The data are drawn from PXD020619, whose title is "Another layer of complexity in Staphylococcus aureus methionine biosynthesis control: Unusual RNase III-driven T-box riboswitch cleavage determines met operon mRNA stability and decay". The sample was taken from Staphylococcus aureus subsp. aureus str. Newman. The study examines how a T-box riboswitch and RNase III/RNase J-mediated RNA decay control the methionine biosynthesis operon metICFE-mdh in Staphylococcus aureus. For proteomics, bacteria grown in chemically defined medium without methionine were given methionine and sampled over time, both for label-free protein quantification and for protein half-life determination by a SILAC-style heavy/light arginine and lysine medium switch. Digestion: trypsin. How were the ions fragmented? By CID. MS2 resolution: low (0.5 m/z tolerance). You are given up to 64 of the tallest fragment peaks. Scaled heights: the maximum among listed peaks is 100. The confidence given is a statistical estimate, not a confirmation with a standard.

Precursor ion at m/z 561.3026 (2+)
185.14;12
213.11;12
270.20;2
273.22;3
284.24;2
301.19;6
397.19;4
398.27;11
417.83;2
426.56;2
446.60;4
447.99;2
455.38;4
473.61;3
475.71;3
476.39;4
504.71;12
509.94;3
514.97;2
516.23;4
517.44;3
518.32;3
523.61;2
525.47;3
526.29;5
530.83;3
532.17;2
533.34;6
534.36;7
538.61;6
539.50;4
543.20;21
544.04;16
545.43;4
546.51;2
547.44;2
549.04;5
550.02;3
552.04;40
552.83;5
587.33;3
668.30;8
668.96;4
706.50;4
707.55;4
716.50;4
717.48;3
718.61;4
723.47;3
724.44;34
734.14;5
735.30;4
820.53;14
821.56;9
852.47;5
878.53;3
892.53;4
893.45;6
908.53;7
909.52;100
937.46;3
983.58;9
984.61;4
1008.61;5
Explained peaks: 185.14 = y1, 284.24 = y2, 724.44 = y5, 852.47 = y6, 909.52 = y7, 1008.61 = y8, 504.71 = y8(2+), 213.11 = b2, 270.20 = b3, 937.46 = b8, 892.53 = y7-NH3, 820.53 = b7-H2O, 533.34 = a5, 398.27 = y3 or b4, 552.04 = precursor-H2O(2+), 821.56 = b7-H2O 13C
Best match: IVGQYYNVR(+10.01) (prob. 99%)
Formula: C45[13C]6H78N10[15N]4O14; Calculated monoisotopic mass: 1120.5905 Da; Precursor error: +0.2 ppm; Backbone bonds with an ion: 6 of 8; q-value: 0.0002; From protein: Chromosomal replication initiator protein DnaA (dnaA, A6QD41); Location: 367-375; Measured neutral mass: 1120.591 Da; Order not fixed by the main ion series: Y5-N7